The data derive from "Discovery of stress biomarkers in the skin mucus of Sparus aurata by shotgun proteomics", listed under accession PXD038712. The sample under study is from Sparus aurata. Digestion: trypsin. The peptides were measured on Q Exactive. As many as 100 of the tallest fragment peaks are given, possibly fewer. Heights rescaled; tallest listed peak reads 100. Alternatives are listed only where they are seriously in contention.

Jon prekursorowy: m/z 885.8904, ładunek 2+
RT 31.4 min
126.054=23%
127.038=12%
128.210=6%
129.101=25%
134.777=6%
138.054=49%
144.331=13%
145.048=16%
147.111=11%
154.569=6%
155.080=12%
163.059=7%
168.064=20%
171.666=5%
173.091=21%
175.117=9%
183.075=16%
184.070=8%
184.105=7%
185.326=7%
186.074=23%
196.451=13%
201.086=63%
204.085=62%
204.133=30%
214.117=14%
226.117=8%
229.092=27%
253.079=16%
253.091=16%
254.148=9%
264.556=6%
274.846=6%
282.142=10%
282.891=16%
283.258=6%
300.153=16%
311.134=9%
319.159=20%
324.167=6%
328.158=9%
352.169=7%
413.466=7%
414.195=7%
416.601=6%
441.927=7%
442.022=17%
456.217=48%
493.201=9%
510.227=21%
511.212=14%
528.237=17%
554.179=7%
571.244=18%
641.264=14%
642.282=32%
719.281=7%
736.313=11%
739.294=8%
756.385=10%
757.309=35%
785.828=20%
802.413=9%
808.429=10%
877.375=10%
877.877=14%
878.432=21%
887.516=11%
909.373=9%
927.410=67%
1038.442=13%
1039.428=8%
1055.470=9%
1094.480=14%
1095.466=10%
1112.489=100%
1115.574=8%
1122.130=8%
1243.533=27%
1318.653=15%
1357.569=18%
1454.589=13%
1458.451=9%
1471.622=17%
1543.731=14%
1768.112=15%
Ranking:
1. EAVNNMGQGLDADHDGK [confident]
Mods: none
Formula: C70H111N23O29S
Calculated monoisotopic mass: 1769.7639 Da
Mass error: +1.3 ppm
Explained intensity: 57%
Backbone bonds with an ion: 14 of 16
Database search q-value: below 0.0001
Species: Sparus aurata
What each peak is: y1-H2O (129.101) | y1 (147.111) | a2 (173.091) | b2-H2O (183.075) | b2 (201.086) | y2 (204.133) | internal-VN (214.117) | internal-NN (229.092) | internal-DH (253.091) | b3-H2O (282.142) | b3 (300.153) | y3 (319.159) | internal-VNN (328.158) | b4 (414.195) | y4 (456.217) | b5-H2O (510.227) | b5-NH3 (511.212) | b5 (528.237) | y5 (571.244) | b6-H2O (641.264) | y6 (642.282) | y14^2 (736.313) | y7-H2O (739.294) | y7 (757.309) | parent-NH3^2 (877.375) | parent-NH3^2+i (877.877) | y9 (927.410) | y10-NH3 (1038.442) | y10 (1055.470) | y11-H2O (1094.480) | y11-NH3 (1095.466) | y11 (1112.489) | y12 (1243.533) | y13 (1357.569) | y14-NH3 (1454.589) | y14 (1471.622)